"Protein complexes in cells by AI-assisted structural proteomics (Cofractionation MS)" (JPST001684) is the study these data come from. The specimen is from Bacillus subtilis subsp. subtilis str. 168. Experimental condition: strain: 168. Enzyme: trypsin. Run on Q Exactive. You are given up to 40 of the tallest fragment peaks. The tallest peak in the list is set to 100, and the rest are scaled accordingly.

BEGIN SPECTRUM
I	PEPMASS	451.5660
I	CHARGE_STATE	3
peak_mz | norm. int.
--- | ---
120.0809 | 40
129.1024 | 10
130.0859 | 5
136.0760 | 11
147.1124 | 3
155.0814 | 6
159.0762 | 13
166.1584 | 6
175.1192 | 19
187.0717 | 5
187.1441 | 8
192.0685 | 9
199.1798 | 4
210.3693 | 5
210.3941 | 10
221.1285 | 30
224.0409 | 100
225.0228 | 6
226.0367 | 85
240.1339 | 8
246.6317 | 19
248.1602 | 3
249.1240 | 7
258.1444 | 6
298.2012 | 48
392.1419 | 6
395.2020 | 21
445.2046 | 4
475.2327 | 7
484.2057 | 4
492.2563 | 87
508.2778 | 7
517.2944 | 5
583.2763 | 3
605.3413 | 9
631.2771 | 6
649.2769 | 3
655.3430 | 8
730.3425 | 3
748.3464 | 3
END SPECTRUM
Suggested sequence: EKEDFVLPGYR
Estimated probability: 99%
Modifications: none
Formula: C62H93N15O19
Calculated monoisotopic mass: 1351.6772 Da
Precursor error: -0.8 ppm
Share of listed intensity explained: 39%
Source protein: Pyruvate dehydrogenase E1 component subunit alpha (pdhA, P21881)
Protein's organism: Bacillus subtilis
Precursor neutral mass: 1351.676 Da
Order not fixed by the main ion series: E1-K2, E3-F5, G9-Y10
Fragment ions:
y1 +R	175.12
y3 +GY	395.20
y4 +P	492.26
y4 2+	246.63
y5 +L	605.34
b2 +EK	258.14
b5 +EDF	649.28
b6 +V	748.35
y4-NH3	475.23
b2-H2O	240.13
b4-H2O	484.21
b5-H2O	631.28
b6-H2O	730.34
int. EDF	392.14
imm. F	120.08
imm. Y	136.08